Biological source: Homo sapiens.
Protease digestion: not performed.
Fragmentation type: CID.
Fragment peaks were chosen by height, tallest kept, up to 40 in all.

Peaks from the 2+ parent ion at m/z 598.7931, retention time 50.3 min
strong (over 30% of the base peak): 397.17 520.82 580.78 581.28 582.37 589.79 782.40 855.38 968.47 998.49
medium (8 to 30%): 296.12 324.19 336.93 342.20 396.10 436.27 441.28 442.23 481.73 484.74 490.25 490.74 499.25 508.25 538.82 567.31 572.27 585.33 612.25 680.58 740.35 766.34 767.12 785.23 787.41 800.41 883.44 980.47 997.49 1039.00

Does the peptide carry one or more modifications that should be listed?
No modifications to list.

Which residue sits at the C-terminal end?
Y, tyrosine.

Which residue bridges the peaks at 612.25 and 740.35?
Observed 128.10, residue mass 128.09, matched to lysine (K).

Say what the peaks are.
{"y2": 296.12, "b3-H2O": 324.19, "b3": 342.20, "y3": 397.17, "b8-H2O++": 442.23, "y8++": 484.74, "b9-H2O++": 499.25, "b9++": 508.25, "b5-H2O": 567.31, "b5": 585.33, "prec-H2O++": 589.79, "y5": 612.25, "y6": 740.35, "b7-H2O": 782.40, "b7": 800.41, "y7": 855.38, "b8-H2O": 883.44, "y8": 968.47, "b9-H2O": 997.49, "b9-NH3": 998.49}

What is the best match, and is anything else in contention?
{"EVLDKSQTNY": "99%"}